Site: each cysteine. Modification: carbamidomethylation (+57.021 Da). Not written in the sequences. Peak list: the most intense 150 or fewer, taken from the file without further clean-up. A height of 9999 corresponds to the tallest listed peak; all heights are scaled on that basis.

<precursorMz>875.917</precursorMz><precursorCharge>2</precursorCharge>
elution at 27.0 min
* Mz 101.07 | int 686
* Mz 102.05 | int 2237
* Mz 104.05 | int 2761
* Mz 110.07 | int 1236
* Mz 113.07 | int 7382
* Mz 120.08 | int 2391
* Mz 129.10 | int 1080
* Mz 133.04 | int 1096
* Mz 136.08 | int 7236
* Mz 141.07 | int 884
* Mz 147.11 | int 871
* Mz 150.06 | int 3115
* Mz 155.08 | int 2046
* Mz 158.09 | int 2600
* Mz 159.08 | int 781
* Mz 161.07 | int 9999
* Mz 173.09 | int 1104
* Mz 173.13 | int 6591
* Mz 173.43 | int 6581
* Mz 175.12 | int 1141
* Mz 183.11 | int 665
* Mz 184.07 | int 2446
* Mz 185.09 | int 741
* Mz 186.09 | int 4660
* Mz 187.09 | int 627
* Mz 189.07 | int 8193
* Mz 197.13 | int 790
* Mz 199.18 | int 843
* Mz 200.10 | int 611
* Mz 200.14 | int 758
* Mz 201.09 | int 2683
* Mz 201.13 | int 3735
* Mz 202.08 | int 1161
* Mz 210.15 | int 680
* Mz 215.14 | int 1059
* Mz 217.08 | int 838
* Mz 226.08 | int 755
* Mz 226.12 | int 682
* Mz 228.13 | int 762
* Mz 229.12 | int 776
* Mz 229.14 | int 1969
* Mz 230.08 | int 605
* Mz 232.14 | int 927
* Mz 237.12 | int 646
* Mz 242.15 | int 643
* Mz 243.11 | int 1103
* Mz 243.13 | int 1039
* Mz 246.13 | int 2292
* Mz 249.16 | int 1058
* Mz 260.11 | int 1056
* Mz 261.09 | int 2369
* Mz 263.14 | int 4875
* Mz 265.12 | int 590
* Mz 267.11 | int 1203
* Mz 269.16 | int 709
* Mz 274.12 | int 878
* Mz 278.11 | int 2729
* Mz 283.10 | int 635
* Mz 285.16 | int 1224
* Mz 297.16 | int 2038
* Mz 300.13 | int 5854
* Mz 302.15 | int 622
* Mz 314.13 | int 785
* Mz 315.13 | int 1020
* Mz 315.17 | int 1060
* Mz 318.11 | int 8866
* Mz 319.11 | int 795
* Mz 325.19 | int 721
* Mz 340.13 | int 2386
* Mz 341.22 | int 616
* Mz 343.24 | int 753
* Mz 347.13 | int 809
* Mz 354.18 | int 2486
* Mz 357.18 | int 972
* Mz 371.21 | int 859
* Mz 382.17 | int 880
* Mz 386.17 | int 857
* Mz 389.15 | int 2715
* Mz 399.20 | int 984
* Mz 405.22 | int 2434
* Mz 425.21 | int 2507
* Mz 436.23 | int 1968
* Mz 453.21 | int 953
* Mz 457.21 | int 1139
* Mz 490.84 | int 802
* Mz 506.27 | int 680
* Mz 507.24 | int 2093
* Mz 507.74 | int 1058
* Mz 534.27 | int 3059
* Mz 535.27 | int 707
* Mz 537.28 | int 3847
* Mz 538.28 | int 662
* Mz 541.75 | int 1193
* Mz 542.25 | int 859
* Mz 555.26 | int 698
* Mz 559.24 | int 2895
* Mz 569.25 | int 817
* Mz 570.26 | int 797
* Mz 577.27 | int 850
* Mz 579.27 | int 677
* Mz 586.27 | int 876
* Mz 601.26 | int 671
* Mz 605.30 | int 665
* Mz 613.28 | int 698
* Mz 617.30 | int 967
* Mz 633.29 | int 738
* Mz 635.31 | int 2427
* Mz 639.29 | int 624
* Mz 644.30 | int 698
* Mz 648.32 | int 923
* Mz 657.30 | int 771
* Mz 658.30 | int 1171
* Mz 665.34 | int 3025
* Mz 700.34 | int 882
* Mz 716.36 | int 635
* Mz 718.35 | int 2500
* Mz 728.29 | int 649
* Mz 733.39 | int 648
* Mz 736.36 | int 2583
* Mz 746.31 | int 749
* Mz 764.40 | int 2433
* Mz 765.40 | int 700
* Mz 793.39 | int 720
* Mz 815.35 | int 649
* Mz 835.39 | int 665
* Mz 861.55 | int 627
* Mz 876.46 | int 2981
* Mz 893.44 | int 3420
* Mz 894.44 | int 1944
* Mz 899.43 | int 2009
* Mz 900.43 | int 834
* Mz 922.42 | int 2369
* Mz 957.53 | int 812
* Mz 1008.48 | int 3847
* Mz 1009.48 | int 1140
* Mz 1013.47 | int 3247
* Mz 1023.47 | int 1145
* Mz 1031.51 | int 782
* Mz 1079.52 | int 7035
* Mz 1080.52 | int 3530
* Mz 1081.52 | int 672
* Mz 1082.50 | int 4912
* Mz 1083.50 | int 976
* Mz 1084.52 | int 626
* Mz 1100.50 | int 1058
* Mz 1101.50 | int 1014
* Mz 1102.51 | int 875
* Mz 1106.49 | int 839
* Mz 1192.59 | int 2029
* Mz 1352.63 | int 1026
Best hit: NAGGVCIADEVQTGFGR, probability 99%
PTMs: only the fixed ones
Calculated mass: 1749.8104 Da
Matched intensity: 27%
Fragment ions: 101.07: Q immonium | 102.05: E immonium | 120.08: F immonium | 133.04: C(cam) immonium | 158.09: a2 | 175.12: y1 | 186.09: b2 | 187.09: b2+i | 226.08: b3-NH3 | 232.14: y2 | 243.11: b3 | 283.10: b4-NH3 | 285.16: int AGGV | 300.13: b4 | 357.18: int EVQ | 371.21: a5 | 382.17: b5-NH3 | 399.20: b5 | 436.23: y4 | 537.28: y5 | 538.28: y5+i | 559.24: b6 | 648.32: y6-NH3 | 665.34: y6 | 764.40: y7 | 765.40: y7+i | 893.44: y8 | 894.44: y8+i | 1008.48: y9 | 1009.48: y9+i | 1079.52: y10 | 1080.52: y10+i | 1081.52: y10+2i | 1192.59: y11 | 1352.63: y12

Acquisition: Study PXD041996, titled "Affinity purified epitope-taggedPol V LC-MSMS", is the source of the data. This sample is of Arabidopsis thaliana origin. The sample: strain: T87 cell line; material: cultured cells; genotype: stably expressing 3xFLAG-10xHis-NRPE1 and GFP; extract: anti-FLAG affinity purified Pol V complex; medium: JPL3 medium. Proteins were digested with trypsin. MS2 spectra: HCD, acquired on Q Exactive.